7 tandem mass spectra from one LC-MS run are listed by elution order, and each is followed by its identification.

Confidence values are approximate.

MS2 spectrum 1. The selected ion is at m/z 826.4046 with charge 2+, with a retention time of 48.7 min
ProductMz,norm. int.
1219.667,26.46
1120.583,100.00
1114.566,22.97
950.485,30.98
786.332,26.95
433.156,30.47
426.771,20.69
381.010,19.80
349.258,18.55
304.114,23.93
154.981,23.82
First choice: SDTEVGLDTSSGDLKK
How sure: good
Close rivals: none close
Modifications: none | Elemental formula: C67H114N18O30 | Precursor mass error: -0.1 ppm | Explained intensity: 61% | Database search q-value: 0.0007 | Observed mass: 1650.795 Da | Residues whose order the peaks leave open: S1-T3, G6-L7, D8-K16
Fragment annotation: {"b3": 304.114, "b4": 433.156, "y9": 950.485, "y11": 1120.583, "y12": 1219.667}

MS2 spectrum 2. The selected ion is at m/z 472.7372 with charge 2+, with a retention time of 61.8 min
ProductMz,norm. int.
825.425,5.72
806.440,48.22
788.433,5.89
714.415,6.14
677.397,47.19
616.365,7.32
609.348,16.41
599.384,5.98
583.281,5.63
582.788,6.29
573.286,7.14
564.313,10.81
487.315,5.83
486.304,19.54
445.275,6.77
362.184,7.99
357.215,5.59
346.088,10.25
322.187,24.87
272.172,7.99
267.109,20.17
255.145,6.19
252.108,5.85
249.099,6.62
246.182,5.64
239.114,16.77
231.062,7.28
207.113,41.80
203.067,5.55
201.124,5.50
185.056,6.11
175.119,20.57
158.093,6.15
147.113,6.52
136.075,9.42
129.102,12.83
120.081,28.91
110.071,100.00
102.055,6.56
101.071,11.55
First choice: DDDLTIPR
How sure: firm
Close rivals: none close
Modifications: none | Elemental formula: C39H65N11O16 | Precursor mass error: -1.3 ppm | Explained intensity: 16% | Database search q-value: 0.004 | Observed mass: 943.460 Da | Residues whose order the peaks leave open: T5-I6
Fragment annotation: {"y1-17": 158.093, "y1": 175.119, "a2": 203.067, "b2": 231.062, "y2-17": 255.145, "y2": 272.172, "b3": 346.088, "y4": 486.304, "y5": 599.384, "y6": 714.415}

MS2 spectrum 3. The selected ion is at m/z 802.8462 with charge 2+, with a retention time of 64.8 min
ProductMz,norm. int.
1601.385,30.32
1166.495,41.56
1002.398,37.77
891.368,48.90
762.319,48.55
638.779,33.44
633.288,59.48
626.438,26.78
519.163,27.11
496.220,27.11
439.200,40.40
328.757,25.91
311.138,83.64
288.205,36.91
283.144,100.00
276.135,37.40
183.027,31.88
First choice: YFQFQEEGKEGEN
How sure: good
Close rivals: none close
Modifications: none | Elemental formula: C71H97N17O26 | Precursor mass error: -0.8 ppm | Explained intensity: 72% | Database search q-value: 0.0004 | Observed mass: 1603.678 Da | Residues whose order the peaks leave open: Y1-F2, F4-Q5, G8-N13
Fragment annotation: {"FQ internal": 276.135, "a2": 283.144, "b2": 311.138, "b3": 439.200, "y6": 633.288, "y11-18^2+": 638.779, "y7": 762.319, "y8": 891.368, "y9-17": 1002.398, "y10": 1166.495}

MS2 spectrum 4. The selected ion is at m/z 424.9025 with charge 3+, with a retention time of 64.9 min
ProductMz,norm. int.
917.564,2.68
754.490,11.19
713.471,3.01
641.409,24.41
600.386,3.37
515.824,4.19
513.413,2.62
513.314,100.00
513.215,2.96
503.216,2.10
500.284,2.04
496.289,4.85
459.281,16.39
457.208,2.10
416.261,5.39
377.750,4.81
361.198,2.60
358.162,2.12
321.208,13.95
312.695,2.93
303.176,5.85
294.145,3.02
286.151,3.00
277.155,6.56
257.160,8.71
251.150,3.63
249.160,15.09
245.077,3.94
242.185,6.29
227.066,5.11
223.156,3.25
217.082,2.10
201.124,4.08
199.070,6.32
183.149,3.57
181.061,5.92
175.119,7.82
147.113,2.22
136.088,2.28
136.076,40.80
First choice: AM(+15.99)NWIKPQLR
How sure: good
Close rivals: none close
Modifications: oxidation on M2 | Elemental formula: C57H93N17O14S | Precursor mass error: +3.8 ppm | Explained intensity: 54% | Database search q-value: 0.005 | Observed mass: 1271.686 Da | Residues whose order the peaks leave open: A1-W4, Q8-L9
Fragment annotation: {"y1": 175.119, "IK internal": 242.185, "y4^2+": 257.160, "y5-17^2+": 312.695, "y5^2+": 321.208, "y6^2+": 377.750, "y3": 416.261, "y4-17": 496.289, "y4": 513.314, "y5": 641.409, "y6": 754.490}

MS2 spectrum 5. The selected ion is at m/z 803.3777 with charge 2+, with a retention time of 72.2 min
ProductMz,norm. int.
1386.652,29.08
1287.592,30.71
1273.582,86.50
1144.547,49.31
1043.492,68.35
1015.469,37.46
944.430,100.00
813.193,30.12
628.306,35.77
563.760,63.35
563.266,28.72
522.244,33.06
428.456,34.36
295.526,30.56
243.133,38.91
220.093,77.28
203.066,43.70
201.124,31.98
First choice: LEDKDDLDVTELSN
How sure: good
Close rivals: none close
Modifications: none | Elemental formula: C66H108N16O30 | Precursor mass error: -0.5 ppm | Explained intensity: 77% | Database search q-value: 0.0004 | Observed mass: 1604.741 Da | Residues whose order the peaks leave open: L1-E2, D3-D8, S13-N14
Fragment annotation: {"VT internal": 201.124, "y2-17": 203.066, "y2": 220.093, "b2": 243.133, "b9^2+": 522.244, "y5": 563.266, "b10-18^2+": 563.760, "b8": 944.430, "b9": 1043.492, "b10": 1144.547, "b11": 1273.582, "b12": 1386.652}

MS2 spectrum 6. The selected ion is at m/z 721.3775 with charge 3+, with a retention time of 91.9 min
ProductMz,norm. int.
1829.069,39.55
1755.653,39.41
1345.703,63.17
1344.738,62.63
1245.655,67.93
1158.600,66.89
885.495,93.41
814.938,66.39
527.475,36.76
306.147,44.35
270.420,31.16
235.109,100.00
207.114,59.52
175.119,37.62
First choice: YAAIDPSVVSAEELEVQKGR as its M+1 isotope
How sure: good
Close rivals: none close
Modifications: none | Elemental formula: C94H153N25O33 | Explained intensity: 54% | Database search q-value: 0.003 | Observed mass: 2161.111 Da (M+1 peak) | Residues whose order the peaks leave open: Y1-A2, I4-V8, A11-G19
Fragment annotation: {"y1": 175.119, "a2": 207.114, "b2": 235.109, "b3": 306.147, "y10": 1158.600, "y11": 1245.655, "y12": 1344.738}

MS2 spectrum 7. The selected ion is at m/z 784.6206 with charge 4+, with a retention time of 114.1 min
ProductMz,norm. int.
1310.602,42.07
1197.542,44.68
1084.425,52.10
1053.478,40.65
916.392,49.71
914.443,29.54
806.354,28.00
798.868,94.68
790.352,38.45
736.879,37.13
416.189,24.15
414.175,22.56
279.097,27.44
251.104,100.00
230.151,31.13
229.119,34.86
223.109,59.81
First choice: DYFGAHTYELLTKPGEFIHTNWTGHGGS
How sure: good
Close rivals: none close
Modifications: none | Elemental formula: C144H199N37O43 | Precursor mass error: +0.3 ppm | Explained intensity: 66% | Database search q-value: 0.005 | Observed mass: 3134.453 Da | Residues whose order the peaks leave open: D1-Y2, F3-E9, T12-K13, P14-H19, T20-T23, G24-S28
Fragment annotation: {"TK internal": 230.151, "a2": 251.104, "b2": 279.097, "y5": 414.175, "y15-17^2+": 790.352, "y15^2+": 798.868, "y9": 916.392, "b9": 1084.425, "b10": 1197.542, "b11": 1310.602}

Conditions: Species of origin: Mus musculus. For digestion, trypsin was used. The mass spectrometer used was Orbitrap Exploris 480, with HCD as the fragmentation method.